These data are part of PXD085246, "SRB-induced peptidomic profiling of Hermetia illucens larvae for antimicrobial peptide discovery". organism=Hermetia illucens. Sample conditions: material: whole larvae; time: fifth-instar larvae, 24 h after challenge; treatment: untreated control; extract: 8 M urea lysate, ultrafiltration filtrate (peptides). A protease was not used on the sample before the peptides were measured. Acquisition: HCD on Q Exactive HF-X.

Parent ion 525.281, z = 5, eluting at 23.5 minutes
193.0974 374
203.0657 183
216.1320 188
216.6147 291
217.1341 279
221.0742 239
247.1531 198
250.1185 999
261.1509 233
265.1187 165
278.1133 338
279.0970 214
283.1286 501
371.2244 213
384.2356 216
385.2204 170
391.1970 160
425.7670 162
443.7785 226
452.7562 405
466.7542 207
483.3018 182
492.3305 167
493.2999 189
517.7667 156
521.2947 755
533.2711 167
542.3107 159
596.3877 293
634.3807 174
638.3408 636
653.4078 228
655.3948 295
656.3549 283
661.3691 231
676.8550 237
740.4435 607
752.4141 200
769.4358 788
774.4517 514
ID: RLNHLPFTYKVNVHSDKAHKAM[+15.9949]
Probability: 0.55
Assignments:
- b4 2+, 261.1509
- b3, 384.2356
- a4, 493.2999
- b4, 521.2947
- b5, 634.3807